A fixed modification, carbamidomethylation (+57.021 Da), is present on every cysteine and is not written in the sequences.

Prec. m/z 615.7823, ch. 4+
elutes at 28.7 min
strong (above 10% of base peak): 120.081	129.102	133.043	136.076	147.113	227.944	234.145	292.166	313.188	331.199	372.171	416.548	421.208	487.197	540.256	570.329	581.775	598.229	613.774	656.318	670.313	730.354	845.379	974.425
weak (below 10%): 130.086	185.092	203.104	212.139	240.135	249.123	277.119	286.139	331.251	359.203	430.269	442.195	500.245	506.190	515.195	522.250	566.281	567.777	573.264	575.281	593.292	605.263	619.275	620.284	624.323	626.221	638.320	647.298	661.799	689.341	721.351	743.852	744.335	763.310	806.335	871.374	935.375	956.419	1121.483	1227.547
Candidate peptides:
- YKETAQKDDM(+15.99)IFEDCGT(-18.01)VPSK, probable
Mods: oxidation on M10 and dehydration on T17
Formula: C105H162N26O38S2
Calculated mass: 2459.0985 Da
Precursor error: +0.7 ppm
Matched intensity: 71%
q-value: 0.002
Taxon: Heterocephalus glaber
Annotation:
y1: 147.113
y2: 234.145
y3: 331.199
y4: 430.269
y6: 570.329
y7: 730.354
y8: 845.379
y9: 974.425
y10: 1121.483
y14++: 806.335
b2: 292.166
b3: 421.208
b4: 522.250
b5: 593.292
b6: 721.351
b9++: 540.256
b10++: 613.774
b11++: 670.313
b12++: 743.852
y1-H2O: 129.102
y1-NH3: 130.086
y3-H2O: 313.188
y9-H2O: 956.419
b5-H2O: 575.281
b10-NH3++: 605.263
b11-NH3++: 661.799
internal-PS: 185.092
internal-GT(-18.01)V: 240.135
internal-FE-CO: 249.123
internal-FE: 277.119
internal-KDDM(+15.99): 506.190
imm. F: 120.081
imm. C(cam): 133.043
imm. Y: 136.076

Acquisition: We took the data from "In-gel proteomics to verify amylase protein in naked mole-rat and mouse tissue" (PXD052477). Species listed for the study: Mus musculus and Heterocephalus glaber. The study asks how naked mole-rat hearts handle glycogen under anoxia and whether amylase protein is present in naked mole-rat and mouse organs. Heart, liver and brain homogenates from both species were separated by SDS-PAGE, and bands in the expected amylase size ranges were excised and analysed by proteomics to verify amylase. Recorded for this sample: extract: in-gel tryptic digest. Digestion enzyme: trypsin. Setup: Orbitrap Exploris 480, HCD.